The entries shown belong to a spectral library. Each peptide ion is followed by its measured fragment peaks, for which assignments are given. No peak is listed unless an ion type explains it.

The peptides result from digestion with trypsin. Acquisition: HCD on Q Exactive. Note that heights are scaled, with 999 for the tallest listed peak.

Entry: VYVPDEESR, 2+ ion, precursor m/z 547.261
84.045 202 Imm-E-H2O
102.055 24 Imm-E
136.076 250 Imm-Y
175.119 95 y1
235.144 641 a2
262.150 264 y2
263.138 807 b2
366.662 247 y6²⁺
391.193 132 y3
489.218 24 y8-NH3²⁺
520.236 89 y4
635.267 79 y5
732.315 999 y6
831.386 222 y7
994.438 112 y8
Conf.: secure

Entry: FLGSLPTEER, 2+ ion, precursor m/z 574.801
84.045 30 Imm-E-H2O
86.097 447 Imm-L/I
102.055 12 Imm-E
120.081 834 Imm-F
143.118 59 LG-CO internal
171.113 12 LG internal
173.128 35 SL-CO internal
175.119 99 y1
183.113 11 SL-H2O internal
201.123 38 SL internal
233.165 929 a2
240.133 72 LGS-H2O internal
258.144 48 LGS internal
261.159 272 b2
304.160 75 y2
316.154 46 y5²⁺
318.181 71 b3
377.218 31 a4
387.203 82 b4-H2O
405.213 58 b4
500.283 32 b5-H2O
534.251 13 y4
613.297 11 y5-H2O
614.280 26 y5-NH3
631.304 756 y5
744.388 111 y6
831.418 103 y7
870.428 42 y8-H2O
888.441 999 y8
1001.531 68 y9
Conf.: secure

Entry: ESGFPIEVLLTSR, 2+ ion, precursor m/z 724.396
102.055 22 a1
120.081 417 Imm-F
175.119 26 y1
183.149 142 PI-CO internal
189.087 32 a2
199.071 51 b2-H2O
211.144 53 PI internal
217.082 62 b2
256.092 91 b3-H2O
262.150 30 y2
274.103 164 b3
292.130 14 SGF internal
340.186 75 PIE internal
363.198 63 y3
393.176 201 a4
403.160 53 b4-H2O
421.171 52 b4
439.256 34 PIEV internal
476.282 77 y4
500.215 13 b5-H2O
505.306 16 y9-H2O²⁺
514.310 286 y9²⁺
552.341 16 PIEVL internal
587.845 32 y10²⁺
589.365 105 y5
613.296 16 b6-H2O
665.423 14 PIEVLL internal
688.434 117 y6
817.476 217 y7
930.560 83 y8
1009.598 17 y9-H2O
1027.613 999 y9
1231.710 39 y11
Conf.: secure